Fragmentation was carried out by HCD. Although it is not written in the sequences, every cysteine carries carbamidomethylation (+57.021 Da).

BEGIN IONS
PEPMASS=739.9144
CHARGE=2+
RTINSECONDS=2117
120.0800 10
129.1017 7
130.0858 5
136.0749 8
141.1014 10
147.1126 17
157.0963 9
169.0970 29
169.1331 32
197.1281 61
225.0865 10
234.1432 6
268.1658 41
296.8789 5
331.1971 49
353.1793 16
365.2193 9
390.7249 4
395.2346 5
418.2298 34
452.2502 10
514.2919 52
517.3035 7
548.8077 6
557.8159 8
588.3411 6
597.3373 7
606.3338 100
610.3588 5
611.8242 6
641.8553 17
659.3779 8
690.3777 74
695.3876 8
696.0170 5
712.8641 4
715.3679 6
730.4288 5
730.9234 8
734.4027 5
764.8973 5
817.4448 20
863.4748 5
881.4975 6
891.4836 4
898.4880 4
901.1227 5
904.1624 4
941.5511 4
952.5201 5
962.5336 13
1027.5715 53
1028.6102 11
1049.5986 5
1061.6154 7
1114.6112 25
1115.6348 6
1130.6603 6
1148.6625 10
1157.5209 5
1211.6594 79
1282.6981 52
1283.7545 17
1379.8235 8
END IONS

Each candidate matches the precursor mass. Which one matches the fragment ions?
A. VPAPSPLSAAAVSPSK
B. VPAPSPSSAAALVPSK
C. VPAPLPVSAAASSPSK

Option: A; peptide: VPAPSPLSAAAVSPSK. Ion types: b and y; matched: 24 for A, 16 for B and 15 for C.

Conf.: secure, 99%
Annotation: 129.10 -> y(1)-H2O, 130.09 -> y(1)-NH3, 141.10 -> int(PA-CO), 147.11 -> y(1), 169.10 -> int(PA), 169.13 -> a(2), 197.13 -> b(2), 234.14 -> y(2), 268.17 -> b(3), 331.20 -> y(3), 353.18 -> int(PAPS), 365.22 -> b(4), 418.23 -> y(4), 452.25 -> b(5), 514.29 -> y(11)++, 517.30 -> y(5), 548.81 -> y(12)-H2O++, 557.82 -> y(12)++, 588.34 -> y(6), 597.34 -> y(13)-H2O++, 606.33 -> y(13)++, 641.86 -> y(14)++, 659.38 -> y(7), 690.38 -> y(15)++, 817.44 -> y(9), 891.48 -> b(10), 962.53 -> b(11), 1027.57 -> y(11), 1061.62 -> b(12), 1114.61 -> y(12), 1211.66 -> y(13), 1282.70 -> y(14)